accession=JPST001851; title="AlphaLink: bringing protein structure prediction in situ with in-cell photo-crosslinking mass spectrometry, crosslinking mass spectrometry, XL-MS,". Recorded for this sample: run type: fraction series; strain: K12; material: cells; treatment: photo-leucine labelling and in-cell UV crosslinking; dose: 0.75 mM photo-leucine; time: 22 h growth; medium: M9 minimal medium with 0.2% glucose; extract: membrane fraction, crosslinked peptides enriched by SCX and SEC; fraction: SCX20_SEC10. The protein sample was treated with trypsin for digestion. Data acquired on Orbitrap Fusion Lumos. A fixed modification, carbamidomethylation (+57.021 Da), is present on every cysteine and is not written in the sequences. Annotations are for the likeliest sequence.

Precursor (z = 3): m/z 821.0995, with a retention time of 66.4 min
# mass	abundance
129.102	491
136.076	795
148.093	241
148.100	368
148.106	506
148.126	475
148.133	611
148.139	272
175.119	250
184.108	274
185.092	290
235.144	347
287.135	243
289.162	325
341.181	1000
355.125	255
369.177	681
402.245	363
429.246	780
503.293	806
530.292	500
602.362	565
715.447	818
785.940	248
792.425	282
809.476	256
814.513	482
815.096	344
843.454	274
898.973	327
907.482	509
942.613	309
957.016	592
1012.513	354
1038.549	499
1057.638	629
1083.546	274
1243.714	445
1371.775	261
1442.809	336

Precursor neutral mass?
Multiplying (m/z − 1.00728) by 3 gives a neutral mass of 2460.277 Da.

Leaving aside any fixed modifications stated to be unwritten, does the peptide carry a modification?
No.

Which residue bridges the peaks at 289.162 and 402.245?
Taking the difference yields 113.083, in agreement with leucine or isoleucine (L/I), residue mass 113.084.

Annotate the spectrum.
175.12 is y1 +R; 289.16 is y3 +GG; 402.25 is y4 +L; 503.29 is y5 +T; 602.36 is y6 +V; 715.45 is y7 +L; 814.51 is y8 +V; 942.61 is y9 +K; 1057.64 is y10 +D; 1243.71 is y11 +W; 1371.78 is y12 +Q; 1442.81 is y13 +A; 785.94 is y14++ +Q; 843.45 is y15++ +D; 907.48 is y16++ +Q; 957.02 is y17++ +V; 1038.55 is y18++ +Y; 287.14 is b3 +QTG; 898.97 is y16-NH3++; 369.18 is b4-NH3; 815.10 is precursor-H2O+++; 136.08 is Imm-Y

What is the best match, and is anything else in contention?
QTGVYVQDQAQWDKVLVTLGGR
Assignment confidence: confident

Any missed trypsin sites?
Total missed: 1 (after K14).

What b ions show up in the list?
b3.

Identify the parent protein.
Ferrichrome outer membrane transporter/phage receptor (fhuA, P06971), residues 464 to 485.